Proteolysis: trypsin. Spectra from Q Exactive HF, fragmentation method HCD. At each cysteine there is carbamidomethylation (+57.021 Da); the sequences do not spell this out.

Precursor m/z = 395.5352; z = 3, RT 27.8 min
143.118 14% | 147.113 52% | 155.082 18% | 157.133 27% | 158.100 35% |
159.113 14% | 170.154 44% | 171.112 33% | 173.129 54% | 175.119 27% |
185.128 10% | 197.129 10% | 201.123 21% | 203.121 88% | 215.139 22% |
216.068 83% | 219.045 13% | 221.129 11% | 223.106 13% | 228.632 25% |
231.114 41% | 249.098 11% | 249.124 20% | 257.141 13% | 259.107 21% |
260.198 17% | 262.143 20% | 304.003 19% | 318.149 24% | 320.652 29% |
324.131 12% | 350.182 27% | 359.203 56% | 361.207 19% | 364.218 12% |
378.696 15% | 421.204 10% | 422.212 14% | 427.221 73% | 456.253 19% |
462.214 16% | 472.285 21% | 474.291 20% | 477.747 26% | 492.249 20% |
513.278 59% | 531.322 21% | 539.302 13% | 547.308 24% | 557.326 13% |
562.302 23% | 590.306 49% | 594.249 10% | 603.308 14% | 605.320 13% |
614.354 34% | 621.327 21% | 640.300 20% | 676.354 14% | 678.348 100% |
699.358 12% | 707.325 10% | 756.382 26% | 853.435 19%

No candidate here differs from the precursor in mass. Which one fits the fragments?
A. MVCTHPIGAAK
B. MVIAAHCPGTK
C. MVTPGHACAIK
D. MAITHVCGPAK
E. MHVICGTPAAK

It is C, MVTPGHACAIK.

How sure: firm
Annotated peaks: 147.113 (y1+), 260.198 (y2+), 562.302 (y5+), 699.358 (y6+), 350.182 (y6++), 756.382 (y7+), 378.696 (y7++), 853.435 (y8+), 427.221 (y8++), 477.747 (y9++), 231.114 (b2+), 203.121 (a2+), 594.249 (internal PGHACA)